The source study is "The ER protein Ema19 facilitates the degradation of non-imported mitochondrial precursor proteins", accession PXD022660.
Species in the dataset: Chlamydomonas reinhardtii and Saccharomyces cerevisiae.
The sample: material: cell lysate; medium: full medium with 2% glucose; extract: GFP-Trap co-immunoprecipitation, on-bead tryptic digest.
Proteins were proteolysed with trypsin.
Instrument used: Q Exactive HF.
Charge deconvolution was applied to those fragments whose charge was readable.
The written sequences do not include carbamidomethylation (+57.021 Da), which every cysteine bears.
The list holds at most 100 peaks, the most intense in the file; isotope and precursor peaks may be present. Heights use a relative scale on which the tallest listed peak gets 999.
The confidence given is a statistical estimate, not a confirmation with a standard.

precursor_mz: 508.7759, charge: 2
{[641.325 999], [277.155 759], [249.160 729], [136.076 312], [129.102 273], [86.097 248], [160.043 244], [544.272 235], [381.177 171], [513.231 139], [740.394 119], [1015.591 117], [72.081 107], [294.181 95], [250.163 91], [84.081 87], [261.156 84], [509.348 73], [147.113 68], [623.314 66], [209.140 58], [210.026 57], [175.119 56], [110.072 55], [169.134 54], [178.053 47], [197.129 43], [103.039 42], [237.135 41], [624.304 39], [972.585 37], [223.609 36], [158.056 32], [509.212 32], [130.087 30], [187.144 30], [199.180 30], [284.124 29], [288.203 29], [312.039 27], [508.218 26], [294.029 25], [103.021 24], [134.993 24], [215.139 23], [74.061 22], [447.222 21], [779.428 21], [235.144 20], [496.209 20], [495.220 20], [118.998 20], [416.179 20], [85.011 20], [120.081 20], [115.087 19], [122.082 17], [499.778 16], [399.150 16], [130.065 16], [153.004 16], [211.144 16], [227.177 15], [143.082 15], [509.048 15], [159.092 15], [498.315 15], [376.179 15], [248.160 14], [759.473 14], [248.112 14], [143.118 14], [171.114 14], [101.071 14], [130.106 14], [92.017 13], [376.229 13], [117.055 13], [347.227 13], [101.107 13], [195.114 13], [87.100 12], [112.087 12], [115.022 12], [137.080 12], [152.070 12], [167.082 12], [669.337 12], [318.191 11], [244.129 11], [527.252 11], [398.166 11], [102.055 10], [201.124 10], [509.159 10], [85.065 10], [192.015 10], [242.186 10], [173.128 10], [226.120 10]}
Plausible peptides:
* LYVPPADNK (very strong, 99%)
Precursor error: +3.3 ppm | Matched intensity: 71% | From protein: Multifunctional protein URA2 (URA2, P07259) | Neutral mass: 1015.537 Da | Residues whose order the peaks leave open: L1-Y2
Fragment matches:
- 72.08: imm V
- 84.08: imm K-NH3
- 86.10: imm L/I
- 87.10: imm L/I isotope
- 101.11: imm K
- 129.10: y1-H2O
- 130.09: y1-NH3
- 130.11: y1-H2O isotope
- 136.08: imm Y
- 137.08: imm Y isotope
- 147.11: y1
- 169.13: internal VP-CO
- 195.11: internal PP
- 197.13: internal VP
- 244.13: y2-NH3
- 249.16: a2
- 250.16: a2 isotope
- 261.16: y2
- 277.16: b2
- 284.12: internal PAD
- 294.18: internal VPP
- 376.18: y3
- 381.18: internal PPAD
- 398.17: internal PADN
- 447.22: y4
- 495.22: internal PPADN
- 544.27: y5
- 623.31: y6-H2O
- 624.30: y6-NH3
- 641.33: y6
- 740.39: y7